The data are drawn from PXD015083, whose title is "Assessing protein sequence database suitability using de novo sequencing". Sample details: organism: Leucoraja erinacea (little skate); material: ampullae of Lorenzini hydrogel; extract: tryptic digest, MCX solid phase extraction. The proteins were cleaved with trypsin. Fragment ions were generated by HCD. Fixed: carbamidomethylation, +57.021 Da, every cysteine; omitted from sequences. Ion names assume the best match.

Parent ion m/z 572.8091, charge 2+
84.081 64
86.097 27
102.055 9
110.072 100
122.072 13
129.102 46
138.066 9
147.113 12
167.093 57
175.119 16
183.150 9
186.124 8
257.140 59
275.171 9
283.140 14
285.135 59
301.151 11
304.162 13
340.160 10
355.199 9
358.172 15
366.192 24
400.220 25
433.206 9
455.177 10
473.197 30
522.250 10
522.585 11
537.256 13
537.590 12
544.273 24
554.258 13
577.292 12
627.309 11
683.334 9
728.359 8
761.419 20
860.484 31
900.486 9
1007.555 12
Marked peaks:
147.113  y1
275.171  y3
577.292  y6
761.419  y8
860.484  y9
1007.555  y10
285.135  b2
129.102  y1-H2O
186.124  y2-H2O
366.192  b3-H2O
257.140  a2
84.081  Imm-K-NH3
86.097  Imm-L/I
110.072  Imm-H
Leading candidate: HFVALSTNAGK
Match probability: 0.99
PTMs: none | Formula: C51H81N15O15 | Matched intensity: 56% | Backbone bonds with an ion: 6 of 10 | Order not fixed by the main ion series: A4-L5, S6-N8, A9-G10